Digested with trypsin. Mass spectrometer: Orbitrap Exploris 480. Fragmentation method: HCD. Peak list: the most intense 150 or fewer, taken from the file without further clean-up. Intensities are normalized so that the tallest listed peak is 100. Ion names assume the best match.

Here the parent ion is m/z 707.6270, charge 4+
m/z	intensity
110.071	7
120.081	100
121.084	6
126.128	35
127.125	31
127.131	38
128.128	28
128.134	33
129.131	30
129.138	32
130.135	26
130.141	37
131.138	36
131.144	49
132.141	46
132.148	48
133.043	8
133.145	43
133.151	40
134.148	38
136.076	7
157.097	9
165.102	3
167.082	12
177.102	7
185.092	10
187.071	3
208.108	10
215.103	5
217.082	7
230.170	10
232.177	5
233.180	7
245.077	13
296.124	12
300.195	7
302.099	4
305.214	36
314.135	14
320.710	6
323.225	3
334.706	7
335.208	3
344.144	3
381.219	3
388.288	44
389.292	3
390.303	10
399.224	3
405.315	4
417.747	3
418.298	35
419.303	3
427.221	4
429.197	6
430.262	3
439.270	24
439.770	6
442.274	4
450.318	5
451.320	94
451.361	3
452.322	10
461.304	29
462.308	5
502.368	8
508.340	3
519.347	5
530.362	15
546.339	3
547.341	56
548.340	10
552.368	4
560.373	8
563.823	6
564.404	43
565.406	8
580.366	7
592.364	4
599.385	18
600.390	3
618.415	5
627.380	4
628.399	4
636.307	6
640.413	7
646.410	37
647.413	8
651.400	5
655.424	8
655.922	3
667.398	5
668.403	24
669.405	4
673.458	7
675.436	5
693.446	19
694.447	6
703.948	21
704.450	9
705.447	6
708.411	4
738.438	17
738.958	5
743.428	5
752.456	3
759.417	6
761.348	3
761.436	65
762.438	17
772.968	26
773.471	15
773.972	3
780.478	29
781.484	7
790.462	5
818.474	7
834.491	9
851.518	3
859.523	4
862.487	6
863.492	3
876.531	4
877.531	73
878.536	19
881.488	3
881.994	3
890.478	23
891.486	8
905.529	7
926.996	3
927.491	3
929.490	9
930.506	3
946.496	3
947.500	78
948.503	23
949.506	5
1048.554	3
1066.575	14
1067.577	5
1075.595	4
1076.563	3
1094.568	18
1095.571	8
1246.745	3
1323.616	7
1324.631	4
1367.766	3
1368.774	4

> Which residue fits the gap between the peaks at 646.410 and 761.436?
The peaks are 115.026 apart, matching aspartate (D) with residue mass 115.027.

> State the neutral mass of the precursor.
With 1.00728 as the proton mass, (m/z − 1.00728) × 4 = 2826.479 Da.

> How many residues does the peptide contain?
16 residues in total.

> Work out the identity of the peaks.
120.081 Imm-F, 451.320 y1, 947.500 b6, 877.531 y5, 761.436 b4, 547.341 b2, 131.144 tag reporter, 132.148 tag reporter, 132.141 tag reporter, 564.404 y2, 133.145 tag reporter, 133.151 tag reporter, 134.148 tag reporter, 127.131 tag reporter, 130.141 tag reporter, 646.410 b3, 305.214 whole tag, 131.138 tag reporter, 126.128 tag reporter, 418.298 b1, 128.134 tag reporter, 129.138 tag reporter, 127.125 tag reporter, 129.131 tag reporter, 780.478 y4, 128.128 tag reporter, 130.135 tag reporter, 439.270 y5++, 948.503 b6 M+1, 890.478 b5, 703.948 y7++, 693.446 y3, 878.536 y5 M+1, 1094.568 b7, 762.438 b4 M+1, 530.362 int PK[TMTpro], 314.135 int PSE, 1066.575 a7, 245.077 int DE, 167.082 int PS-H2O, 296.124 int PSE-H2O, 185.092 int PS, 452.322 y1 M+1, 390.303 a1, 548.340 b2 M+1, 929.490 b6-H2O, 157.097 int PS-CO, 704.450 y7++ M+1, 1095.571 b7 M+1, 502.368 int PK[TMTpro]-CO, 655.424 y6++, 565.406 y2 M+1, 647.413 b3 M+1, 891.486 b5 M+1, 133.043 Imm-C(cam), 217.082 int SE, 818.474 y9-H3PO4++, 781.484 y4 M+1, 1323.616 b9-H3PO4, 121.084 Imm-F M+1, 694.447 y3 M+1, 862.487 a5, 439.770 y5++ M+1, 675.436 y3-H2O, 215.103 int VD, 1067.577 a7 M+1, 743.428 b4-H2O, 519.347 a2, 949.506 b6 M+2, 618.415 a3, 427.221 int PSEI, 302.099 int DEG, 628.399 b3-H2O, 859.523 y5-H2O, 430.262 y5-H2O++, 926.996 b11-H3PO4++, 187.071 int EG, 344.144 int EVD, 419.303 b1 M+1, 1076.563 b7-H2O, 927.491 b11-H3PO4++ M+1, 655.922 y6++ M+1, 863.492 a5 M+1

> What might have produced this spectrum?
[TMTpro]-IEVDEGFC[Carbamidomethyl]S[Phospho]PK[TMTpro]PSEIK[TMTpro]
How sure: very strong
Next best: none found

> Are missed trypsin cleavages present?
No missed cleavages.